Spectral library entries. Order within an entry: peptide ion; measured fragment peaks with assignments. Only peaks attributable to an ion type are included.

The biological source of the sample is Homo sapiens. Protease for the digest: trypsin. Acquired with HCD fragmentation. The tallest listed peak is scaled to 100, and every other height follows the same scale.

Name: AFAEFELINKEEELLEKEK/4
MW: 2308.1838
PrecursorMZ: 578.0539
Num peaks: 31
102.055 11 imm. E
120.081 100 imm. F
129.102 30 y_1-H2O
130.065 4 y_2-NH3^2+
130.086 6 y_1-NH3
147.112 15 y_1
173.091 14 int. AE-CO
191.117 53 a_2
199.179 12 int. LI-CO
200.139 11 int. IN-CO
201.086 15 int. AE
219.112 19 b_2
227.173 4 int. LI
228.133 4 int. IN
249.122 9 int. EF-CO
258.143 4 y_2-H2O
277.118 10 int. EF
348.153 4 int. FAE
390.202 5 int. FEL
404.248 5 y_3
533.288 5 y_4
646.374 7 y_5
694.859 4 y_11^2+
695.362 6 y_11^2+ isotope
751.408 7 y_12^2+
751.911 10 y_12^2+ isotope
759.451 4 y_6
807.945 13 y_13^2+
872.456 5 y_14^2+
946.005 11 y_15^2+
1146.569 5 y_9
Conf.: very high

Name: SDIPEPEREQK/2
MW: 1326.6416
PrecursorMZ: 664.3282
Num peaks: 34
129.102 7 y_1-H2O
130.086 2 y_1-NH3
147.113 7 y_1
175.071 4 a_2
199.108 33 int. PE-CO
203.066 17 b_2
227.102 32 int. PE
257.161 2 y_2-H2O
258.145 3 y_2-NH3
275.172 3 y_2
288.155 2 a_3
298.140 2 b_3-H2O
316.149 4 b_3
393.708 20 y_6^2+
449.225 4 y_7-H2O^2+
458.232 3 y_7^2+
497.753 2 y_8-H2O^2+
498.245 3 y_8-NH3^2+
506.756 42 y_8^2+
543.293 2 y_4-NH3
560.315 8 y_4
563.301 3 y_9^2+
609.301 3 int. PEPER
640.309 3 int. PEREQ
689.361 2 y_5
738.346 3 int. PEPERE
768.398 6 y_6-H2O
769.384 10 y_6-NH3
786.410 92 y_6
897.441 5 y_7-H2O
915.452 14 y_7
994.502 3 y_8-H2O
995.481 7 y_8-NH3
1012.505 100 y_8
Conf.: very high

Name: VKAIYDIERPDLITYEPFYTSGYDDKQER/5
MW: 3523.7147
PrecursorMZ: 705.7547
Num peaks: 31
120.082 9 imm. F
136.077 77 imm. Y
175.120 8 y_1
217.135 42 int. PF-CO
228.171 8 b_2
237.124 26 int. TY-CO
245.129 27 int. PF
265.120 11 int. TY
304.161 5 y_2
408.194 8 int. PFY
505.733 6 y_8^2+
535.915 65 y_13^3+
549.250 12 y_9^2+
560.322 9 y_4
599.770 36 y_10^2+
650.853 9 b_11^2+
681.304 48 y_11^2+
707.395 32 b_12^2+
754.834 9 y_12^2+
763.943 9 b_13^2+
803.367 84 y_13^2+
803.869 100 y_13^2+ isotope
805.450 33 b_14-H2O^2+
805.951 40 b_14-NH3^2+
814.455 43 b_14^2+
887.483 10 b_15-NH3^2+
895.997 12 b_15^2+
960.518 22 b_16^2+
1010.462 8 y_8
1198.552 26 y_10
1361.614 10 y_11
Conf.: very high

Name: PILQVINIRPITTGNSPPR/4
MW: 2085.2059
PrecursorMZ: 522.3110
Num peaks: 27
172.072 4 int. GN
175.120 36 y_1
183.150 100 a_2
200.140 4 int. QV-CO
202.083 3 int. NS
211.144 75 b_2
228.135 6 int. QV
242.151 26 int. LQ
255.145 5 y_2-NH3
272.172 44 y_2
324.228 21 b_3
341.221 6 int. LQV
352.199 12 y_3-NH3
369.225 88 y_3
384.234 5 int. NIR
424.295 6 a_4
452.288 51 b_4
456.258 45 y_4
551.356 48 b_5
552.286 5 y_5-H2O
570.299 30 y_5
609.312 6 y_6-H2O
610.298 17 y_6-NH3
627.323 24 y_6
711.339 3 y_7-NH3
728.377 3 y_7
891.561 4 b_8
Conf.: very high

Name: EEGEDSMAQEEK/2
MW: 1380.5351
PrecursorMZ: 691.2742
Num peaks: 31
129.102 6 y_1-H2O
130.086 5 y_1-NH3
147.113 8 y_1
159.076 7 int. EG-CO
187.071 75 int. EG
203.067 4 int. DS
231.098 53 a_2
241.082 61 b_2-H2O
245.078 4 int. ED
258.145 24 y_2-H2O
259.092 17 b_2
276.156 29 y_2
284.087 17 int. GED-H2O
298.103 23 b_3-H2O
302.098 37 int. GED
329.145 4 int. AQE
387.190 39 y_3-H2O
405.198 22 y_3
427.146 22 b_4-H2O
515.245 17 y_4-H2O
516.231 21 y_4-NH3
533.255 21 y_4
542.172 6 b_5-H2O
553.229 7 y_10-H2O^2+
604.292 96 y_5
629.204 23 b_6-H2O
735.331 53 y_6
822.366 70 y_7
920.370 4 y_8-NH3
937.392 100 y_8
1123.458 82 y_10
Conf.: very high

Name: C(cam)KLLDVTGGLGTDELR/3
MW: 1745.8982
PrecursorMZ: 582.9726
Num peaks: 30
102.055 5 imm. E
131.081 6 int. TG-CO
143.118 10 int. GL-CO
159.076 9 int. TG
171.112 5 int. GL
173.129 5 int. VT-CO
175.118 9 y_1
201.123 6 int. VT
216.098 8 int. TGG
288.202 9 y_2
336.667 4 y_6-H2O^2+
393.210 4 y_7-H2O^2+
402.216 6 b_3
417.245 11 y_3
435.229 5 b_8-H2O^2+
450.233 4 y_9-H2O^2+
472.748 4 b_9^2+
515.298 4 b_4
532.272 16 y_4
630.327 15 b_5
633.318 19 y_5
672.332 13 y_6-H2O
690.340 100 y_6
729.397 13 b_6
803.425 10 y_7
860.449 14 y_8
899.464 6 y_9-H2O
917.467 28 y_9
944.483 25 b_9
1018.511 7 y_10
Conf.: very high